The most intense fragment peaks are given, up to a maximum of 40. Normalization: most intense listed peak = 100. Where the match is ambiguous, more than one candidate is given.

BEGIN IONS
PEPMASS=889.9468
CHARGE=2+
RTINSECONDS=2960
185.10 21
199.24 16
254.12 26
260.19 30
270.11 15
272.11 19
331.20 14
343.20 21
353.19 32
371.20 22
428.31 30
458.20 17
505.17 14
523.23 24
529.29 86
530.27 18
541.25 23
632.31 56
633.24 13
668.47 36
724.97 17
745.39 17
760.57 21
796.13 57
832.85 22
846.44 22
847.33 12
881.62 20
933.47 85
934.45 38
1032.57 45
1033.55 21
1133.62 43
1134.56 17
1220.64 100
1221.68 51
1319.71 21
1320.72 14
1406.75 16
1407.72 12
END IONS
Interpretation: STPSSVSTVSTICPGDLK - 99%
Precursor error: +1.3 ppm | Explained intensity: 68% | Backbone bonds with an ion: 11 of 17 | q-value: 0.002 | Source protein: PDZ and LIM domain protein 3 (PDLIM3, Q53GG5) | Residues: 148-165 | Taxon: Homo sapiens
Peaks accounted for: 260.19 = y2, 458.20 = y9-18^2+, 529.29 = y5, 530.27 = y5 isotope, 541.25 = b6-18, 632.31 = y6, 633.24 = y6 isotope, 745.39 = y7, 796.13 = y16^2+, 846.44 = y8 or b9, 933.47 = y9, 934.45 = y9 isotope, 1032.57 = y10, 1033.55 = y10 isotope, 1133.62 = y11, 1134.56 = y11 isotope, 1220.64 = y12, 1221.68 = y12 isotope, 1319.71 = y13, 1320.72 = y13 isotope, 1406.75 = y14, 1407.72 = y14 isotope

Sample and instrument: Species of origin: Homo sapiens. Experimental condition: material: skeletal muscle biopsy; clinical group: healthy (no neuromuscular disorder); extract: whole tissue protein lysate, tryptic digest. The proteins were cleaved with trypsin. Setup: Orbitrap Fusion Lumos, HCD. Fragment masses are of low resolution, good to about 0.5 m/z.